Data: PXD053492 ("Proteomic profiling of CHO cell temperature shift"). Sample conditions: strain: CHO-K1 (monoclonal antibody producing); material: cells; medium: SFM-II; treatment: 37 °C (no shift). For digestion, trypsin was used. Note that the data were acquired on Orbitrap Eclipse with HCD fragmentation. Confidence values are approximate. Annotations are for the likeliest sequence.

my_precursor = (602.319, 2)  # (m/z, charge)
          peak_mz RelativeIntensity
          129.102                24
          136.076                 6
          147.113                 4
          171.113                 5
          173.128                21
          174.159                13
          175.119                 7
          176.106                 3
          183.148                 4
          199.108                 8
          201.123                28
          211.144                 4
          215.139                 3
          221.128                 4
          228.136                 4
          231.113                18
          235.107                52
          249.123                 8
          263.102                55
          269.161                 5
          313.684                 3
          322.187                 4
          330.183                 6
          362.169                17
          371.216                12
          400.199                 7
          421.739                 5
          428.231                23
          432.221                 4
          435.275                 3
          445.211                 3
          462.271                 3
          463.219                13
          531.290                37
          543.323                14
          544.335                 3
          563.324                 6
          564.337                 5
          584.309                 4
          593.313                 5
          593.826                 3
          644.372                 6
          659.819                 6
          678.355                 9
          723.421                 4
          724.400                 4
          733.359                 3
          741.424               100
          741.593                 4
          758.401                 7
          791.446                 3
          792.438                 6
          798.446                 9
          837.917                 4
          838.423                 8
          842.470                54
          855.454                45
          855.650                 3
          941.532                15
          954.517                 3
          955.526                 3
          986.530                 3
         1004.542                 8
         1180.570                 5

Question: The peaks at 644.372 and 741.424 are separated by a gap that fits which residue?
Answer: The gap amounts to 97.052; the matching residue is proline (P) at residue mass 97.053.

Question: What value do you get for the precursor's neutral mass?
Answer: That works out to 1202.623 Da: (m/z − 1.00728) × 2.

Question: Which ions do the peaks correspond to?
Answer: y1 +R at 175.119; y5 at 543.323; y6 +T at 644.372; y7 +P at 741.424; y7^2+ at 371.216; y8 +T at 842.470; y8^2+ at 421.739; y9 +V at 941.532; b2 +DF at 263.102; b3 +V at 362.169; b4 +T at 463.219; y6-18^2+ at 313.684; y7-18 at 723.421; y7-17 at 724.400; y9-18^2+ at 462.271; b4-18 at 445.211; a2 at 235.107; precursor-18^2+ at 593.313; LG internal at 171.113; VT-28 internal at 173.128; PL-28 internal at 183.148; TP internal at 199.108; VT internal at 201.123; PL internal at 211.144

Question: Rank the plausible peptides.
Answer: DFVTPTPLGTR - very strong, 99%

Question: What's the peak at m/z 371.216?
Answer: Assignment for m/z 371.216: y7^2+, i.e. the last 7 residues (PTPLGTR), charge 2+.

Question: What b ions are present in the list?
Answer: b2, b3 and b4.

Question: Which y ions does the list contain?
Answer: y1, y5, y6, y7, y8 and y9.

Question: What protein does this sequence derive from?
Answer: Thioredoxin reductase 1, cytoplasmic (A0A8C2M8P0), residues 180 to 190 (other genes whose proteins hold it: 2).